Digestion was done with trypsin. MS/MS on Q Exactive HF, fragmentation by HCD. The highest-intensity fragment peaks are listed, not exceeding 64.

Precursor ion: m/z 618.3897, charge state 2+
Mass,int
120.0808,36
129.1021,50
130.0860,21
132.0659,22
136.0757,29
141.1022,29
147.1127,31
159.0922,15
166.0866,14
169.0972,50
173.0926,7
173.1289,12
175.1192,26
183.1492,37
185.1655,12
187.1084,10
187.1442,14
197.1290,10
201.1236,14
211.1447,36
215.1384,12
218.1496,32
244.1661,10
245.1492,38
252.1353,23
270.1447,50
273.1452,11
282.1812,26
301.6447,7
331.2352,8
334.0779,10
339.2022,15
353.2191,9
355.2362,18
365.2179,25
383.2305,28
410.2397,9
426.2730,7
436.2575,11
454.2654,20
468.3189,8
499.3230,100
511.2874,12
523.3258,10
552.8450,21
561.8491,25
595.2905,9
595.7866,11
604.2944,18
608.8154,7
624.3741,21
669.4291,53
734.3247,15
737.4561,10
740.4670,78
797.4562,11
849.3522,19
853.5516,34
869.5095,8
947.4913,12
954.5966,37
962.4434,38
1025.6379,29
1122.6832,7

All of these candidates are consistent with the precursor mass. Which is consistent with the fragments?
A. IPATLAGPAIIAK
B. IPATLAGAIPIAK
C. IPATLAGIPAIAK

Which one? C, IPATLAGIPAIAK. The b and y ion matches total 14 for A, 14 for B and 16 for C.

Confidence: very strong, 99%
Assignments:
ion	m/z
y1-H2O	129.10
y1-NH3	130.09
internal-PA-CO	141.10
y1	147.11
internal-PA	169.10
internal-AT	173.09
a2	183.15
internal-TL-CO	187.14
internal-TL-H2O	197.13
y2-NH3	201.12
b2	211.14
internal-TL	215.14
y2	218.15
internal-PAT-H2O	252.14
internal-PAT	270.14
b3	282.18
y3	331.24
internal-AGIP	339.20
internal-PAIA	353.22
a4	355.24
b4-H2O	365.22
b4	383.23
internal-PATLA	454.27
y5	499.32
internal-PATLAG	511.29
y12-H2O++	552.85
y12++	561.85
b7	624.37
y7	669.43
b8	737.46
y8	740.47
y9	853.55
y10	954.60
y11	1025.64
y12	1122.68